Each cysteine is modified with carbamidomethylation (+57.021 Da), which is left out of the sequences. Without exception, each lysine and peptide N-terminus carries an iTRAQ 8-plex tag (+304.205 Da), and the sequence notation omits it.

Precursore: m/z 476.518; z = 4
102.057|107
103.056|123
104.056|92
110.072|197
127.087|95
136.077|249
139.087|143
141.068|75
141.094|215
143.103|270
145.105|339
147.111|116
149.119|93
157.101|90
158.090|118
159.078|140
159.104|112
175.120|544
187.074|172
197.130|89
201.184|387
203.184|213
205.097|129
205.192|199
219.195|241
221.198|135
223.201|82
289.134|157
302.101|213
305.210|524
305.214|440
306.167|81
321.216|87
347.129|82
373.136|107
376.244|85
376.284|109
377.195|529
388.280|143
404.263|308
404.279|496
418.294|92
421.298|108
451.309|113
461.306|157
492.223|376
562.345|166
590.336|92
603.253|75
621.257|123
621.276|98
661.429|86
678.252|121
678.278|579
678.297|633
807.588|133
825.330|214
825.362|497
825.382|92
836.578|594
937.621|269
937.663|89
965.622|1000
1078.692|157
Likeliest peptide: VKEIFGEDAMR
Conf.: confident
Elemental formula: C70[13C]14H139N21[15N]2O24S; Matched intensity: 47%; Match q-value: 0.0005; Protein's organism: Felis catus; Neutral mass: 1902.043 Da
Annotated peaks: {"965.622": "b3", "678.297": "y6", "836.578": "b2", "175.120": "y1", "377.195": "y3", "305.210": "tag ion", "825.362": "y7", "404.279": "b1", "492.223": "y4", "937.621": "a3", "562.345": "internal KE", "289.134": "y2-17", "1078.692": "b4", "205.097": "internal FG", "621.257": "y5", "158.090": "y1-17", "376.284": "a1", "373.136": "internal GEDA", "603.253": "y5-18"}

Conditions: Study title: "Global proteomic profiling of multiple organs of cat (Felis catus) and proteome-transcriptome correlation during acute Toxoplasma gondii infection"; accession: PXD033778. Organism(s): Felis catus. Cats were orally infected with Toxoplasma gondii PRU cysts or given PBS, and six organs were harvested on day 7 post-infection. iTRAQ 8-plex proteomics compared infected and control cats in each organ. Conditions of this sample: time: 7 days post-infection. Enzyme used for proteolysis: trypsin. Mass spectrometer: TripleTOF 5600.